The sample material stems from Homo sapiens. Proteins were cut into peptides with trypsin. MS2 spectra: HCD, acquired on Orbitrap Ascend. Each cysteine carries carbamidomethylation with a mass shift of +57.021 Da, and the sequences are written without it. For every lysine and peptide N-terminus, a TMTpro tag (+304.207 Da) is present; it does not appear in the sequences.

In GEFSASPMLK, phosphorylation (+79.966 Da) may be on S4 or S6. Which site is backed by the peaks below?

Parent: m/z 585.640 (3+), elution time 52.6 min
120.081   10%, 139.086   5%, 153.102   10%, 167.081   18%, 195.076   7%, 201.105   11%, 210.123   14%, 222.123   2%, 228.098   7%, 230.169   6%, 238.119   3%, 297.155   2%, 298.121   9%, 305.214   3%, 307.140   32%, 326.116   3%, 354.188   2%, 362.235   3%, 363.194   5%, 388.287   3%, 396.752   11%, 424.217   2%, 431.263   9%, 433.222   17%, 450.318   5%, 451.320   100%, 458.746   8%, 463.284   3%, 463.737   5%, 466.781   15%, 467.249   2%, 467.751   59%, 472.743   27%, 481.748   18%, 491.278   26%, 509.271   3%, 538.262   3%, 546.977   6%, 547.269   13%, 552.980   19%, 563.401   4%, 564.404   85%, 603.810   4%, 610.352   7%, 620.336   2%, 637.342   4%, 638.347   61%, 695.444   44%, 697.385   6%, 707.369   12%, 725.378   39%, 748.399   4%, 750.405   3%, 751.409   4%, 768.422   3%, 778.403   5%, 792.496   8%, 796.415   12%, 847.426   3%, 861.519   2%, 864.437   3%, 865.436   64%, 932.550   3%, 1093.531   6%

A modification at S6 accounts for b_4 at 725.378 and b_5 at 796.415, whereas one at S4 does not. S6 carries the modification: GEFSAS[Phospho]PMLK.

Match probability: 99%
Marked peaks: 120.081 [F immonium], 305.214 [tag ion], 362.235 [b_1], 396.752 [y_4(2+)], 431.263 [y_5-H3PO4(2+)], 451.320 [y_1], 463.284 [a_2], 466.781 [y_6-H3PO4(2+)], 491.278 [b_2], 552.980 [prec-H3PO4(3+)], 564.404 [y_2], 610.352 [a_3], 620.336 [b_3-H2O], 638.347 [b_3], 695.444 [y_3], 697.385 [a_4], 707.369 [b_4-H2O], 725.378 [b_4], 768.422 [a_5], 778.403 [b_5-H2O], 792.496 [y_4], 796.415 [b_5], 861.519 [y_5-H3PO4], 865.436 [b_6-H3PO4], 932.550 [y_6-H3PO4], 1093.531 [b_8-H3PO4]